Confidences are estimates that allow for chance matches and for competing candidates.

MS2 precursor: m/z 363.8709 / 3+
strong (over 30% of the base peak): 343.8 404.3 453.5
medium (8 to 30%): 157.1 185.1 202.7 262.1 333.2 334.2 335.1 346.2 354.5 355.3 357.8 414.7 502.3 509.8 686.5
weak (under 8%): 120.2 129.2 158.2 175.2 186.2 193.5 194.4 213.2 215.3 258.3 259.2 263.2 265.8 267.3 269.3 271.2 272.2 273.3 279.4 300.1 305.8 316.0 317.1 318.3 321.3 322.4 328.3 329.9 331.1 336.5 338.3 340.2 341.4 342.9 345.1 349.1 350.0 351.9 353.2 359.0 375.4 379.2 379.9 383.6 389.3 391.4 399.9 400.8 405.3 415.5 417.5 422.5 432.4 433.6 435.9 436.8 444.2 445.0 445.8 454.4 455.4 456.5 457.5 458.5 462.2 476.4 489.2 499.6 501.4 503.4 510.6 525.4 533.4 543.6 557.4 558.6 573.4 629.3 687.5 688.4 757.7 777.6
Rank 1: ALKPFEAASR (prob. 0.99)
Modifications: none
Formula: C49H80N14O14
Precursor mass error: -6.4 ppm
Share of listed intensity explained: 49%
Backbone bonds with an ion: 5 of 9
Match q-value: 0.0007
Stretches of unproven order: K3-E6, S9-R10
Ion assignments: 185.1 is b2+, 202.7 is y4++, 262.1 is y2+, 333.2 is y3+, 335.1 is b6-NH3++ or b6-H2O++, 343.8 is b6++, 357.8 is precursor-H2O+++, 404.3 is y4+, 405.3 is y4+ isotope, 414.7 is b8++, 453.5 is y8++, 509.8 is y9++

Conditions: The sample derives from Homo sapiens. Enzyme: trypsin. Instrument used: LTQ Orbitrap Velos. Fragmentation used: CID. Fragments were measured at unit resolution, so match them within 0.5 m/z.